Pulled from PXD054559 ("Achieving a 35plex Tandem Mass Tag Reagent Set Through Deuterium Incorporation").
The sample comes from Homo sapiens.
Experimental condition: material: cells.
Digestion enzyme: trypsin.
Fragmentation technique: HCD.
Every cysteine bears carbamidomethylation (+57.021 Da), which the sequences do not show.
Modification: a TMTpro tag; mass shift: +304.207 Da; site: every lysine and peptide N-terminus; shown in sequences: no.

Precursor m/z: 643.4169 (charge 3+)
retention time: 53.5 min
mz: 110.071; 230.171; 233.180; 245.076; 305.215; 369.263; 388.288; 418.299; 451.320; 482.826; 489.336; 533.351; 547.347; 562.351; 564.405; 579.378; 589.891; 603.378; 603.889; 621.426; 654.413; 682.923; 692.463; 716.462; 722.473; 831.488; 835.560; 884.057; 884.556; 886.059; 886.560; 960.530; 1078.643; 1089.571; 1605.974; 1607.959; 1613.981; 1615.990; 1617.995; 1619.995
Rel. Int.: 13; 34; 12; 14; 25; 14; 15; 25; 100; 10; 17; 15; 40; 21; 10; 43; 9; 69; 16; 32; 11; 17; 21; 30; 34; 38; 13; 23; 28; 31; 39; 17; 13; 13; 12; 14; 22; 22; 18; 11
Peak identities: y1 at 451.320, y2 at 564.405, y3 at 621.426, y4 at 722.473, y5 at 835.560, y7 at 1078.643, b1^2 at 369.263, b3^2 at 482.826, b4^2 at 547.347, b5^2 at 603.889, b6^2 at 654.413, b7^2 at 682.923, tag ion at 305.215
Rank 1: KINELTGIK - 99%
Mods: only the fixed ones | Error: +0.0 ppm | Share of listed intensity explained: 35% | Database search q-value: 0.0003 | Protein's organism: Homo sapiens | Measured neutral mass: 1927.229 Da | Residues whose order the peaks leave open: none
Likely co-fragmented peptide: LANIDEEM[Oxidation]LQK/3 at m/z 643.36, with b2 at 489.336, y2 at 579.378, b3 at 603.378, y3 at 692.463, b4 at 716.462, b5 at 831.488, b6 at 960.530, b7 at 1089.571